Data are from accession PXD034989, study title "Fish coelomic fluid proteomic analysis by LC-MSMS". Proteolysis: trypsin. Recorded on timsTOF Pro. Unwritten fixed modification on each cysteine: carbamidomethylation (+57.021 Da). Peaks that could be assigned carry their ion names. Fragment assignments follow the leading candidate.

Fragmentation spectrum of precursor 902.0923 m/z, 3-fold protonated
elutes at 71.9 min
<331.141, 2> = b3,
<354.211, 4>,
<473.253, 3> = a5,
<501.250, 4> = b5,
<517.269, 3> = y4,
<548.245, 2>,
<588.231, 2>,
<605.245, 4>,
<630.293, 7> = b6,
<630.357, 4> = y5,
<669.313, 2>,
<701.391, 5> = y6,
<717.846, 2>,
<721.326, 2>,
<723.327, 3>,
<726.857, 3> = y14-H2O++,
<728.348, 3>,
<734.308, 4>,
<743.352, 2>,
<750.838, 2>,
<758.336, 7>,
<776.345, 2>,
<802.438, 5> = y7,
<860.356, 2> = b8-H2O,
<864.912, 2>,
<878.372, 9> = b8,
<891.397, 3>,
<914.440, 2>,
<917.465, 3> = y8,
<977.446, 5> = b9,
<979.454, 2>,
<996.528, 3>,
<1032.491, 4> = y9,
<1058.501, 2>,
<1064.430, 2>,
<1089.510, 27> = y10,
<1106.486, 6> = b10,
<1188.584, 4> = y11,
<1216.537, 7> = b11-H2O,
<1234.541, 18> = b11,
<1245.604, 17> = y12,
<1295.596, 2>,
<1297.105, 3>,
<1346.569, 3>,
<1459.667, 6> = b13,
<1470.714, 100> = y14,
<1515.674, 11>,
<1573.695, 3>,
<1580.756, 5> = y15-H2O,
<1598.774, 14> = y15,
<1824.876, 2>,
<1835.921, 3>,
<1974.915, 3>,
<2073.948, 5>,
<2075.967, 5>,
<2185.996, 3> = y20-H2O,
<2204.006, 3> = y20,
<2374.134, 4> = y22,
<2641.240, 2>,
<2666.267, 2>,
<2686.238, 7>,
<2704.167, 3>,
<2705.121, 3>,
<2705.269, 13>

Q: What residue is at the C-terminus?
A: The residue is arginine (R).

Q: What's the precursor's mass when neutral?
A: M = (m/z − 1.00728) × 3 = 2703.255 Da.

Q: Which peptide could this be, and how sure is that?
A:
1. GICGIETM(ox)VEQPQGVGDDTALNDLR: 99%

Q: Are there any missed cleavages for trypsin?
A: None present.